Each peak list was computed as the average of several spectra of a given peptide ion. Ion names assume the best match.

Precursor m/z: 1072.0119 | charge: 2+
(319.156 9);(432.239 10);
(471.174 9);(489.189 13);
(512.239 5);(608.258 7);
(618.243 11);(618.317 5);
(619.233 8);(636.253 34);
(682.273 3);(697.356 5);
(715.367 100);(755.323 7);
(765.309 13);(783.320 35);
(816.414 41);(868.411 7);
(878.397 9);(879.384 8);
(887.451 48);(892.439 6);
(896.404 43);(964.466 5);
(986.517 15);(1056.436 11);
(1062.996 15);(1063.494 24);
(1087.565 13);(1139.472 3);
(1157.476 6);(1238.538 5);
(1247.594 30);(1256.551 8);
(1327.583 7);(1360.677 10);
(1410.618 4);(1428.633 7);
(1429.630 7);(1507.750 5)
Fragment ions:
- y3+ +DGK, 319.156
- y4+ +L, 432.239
- y5+ +W, 618.317
- y6+ +P, 715.367
- y7+ +T, 816.414
- y8+ +A, 887.451
- y9+ +V, 986.517
- y10+ +T, 1087.565
- y11+ +C[Carbamidomethyl], 1247.594
- y12+ +I, 1360.677
- y13+ +F, 1507.750
- b5+, 489.189
- b6+ +F, 636.253
- b7+ +F, 783.320
- b8+ +I, 896.404
- b9+ +C[Carbamidomethyl], 1056.436
- b10+ +T, 1157.476
- b11+ +V, 1256.551
- b12+ +A, 1327.583
- b13+ +T, 1428.633
- y6-H2O+, 697.356
- b5-H2O+, 471.174
- b6-H2O+, 618.243
- b6-NH3+, 619.233
- b7-H2O+, 765.309
- b8-H2O+, 878.397
- b8-NH3+, 879.384
- b10-H2O+, 1139.472
- b11-H2O+, 1238.538
- b13-H2O+, 1410.618
- a6+, 608.258
- a7+, 755.323
- a8+, 868.411
- prec-H2O++, 1062.996
- prec-NH3++, 1063.494
- PWLD internal, 512.239
- b13+ iso1, 1429.630
Top hit: TN[Deamidated]GSQFFIC[Carbamidomethyl]TVATPWLDGK [favoured, 80%] or TNGSQ[Deamidated]FFIC[Carbamidomethyl]TVATPWLDGK [outside chance, 15%]
Positional isomers that this scan does not fully resolve.
Source protein: Peptidyl-prolyl cis-trans isomerase (CYP, P21569)
Protein positions: 114-132

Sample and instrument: Derived from Zea mays. Note that fragmentation was by CID.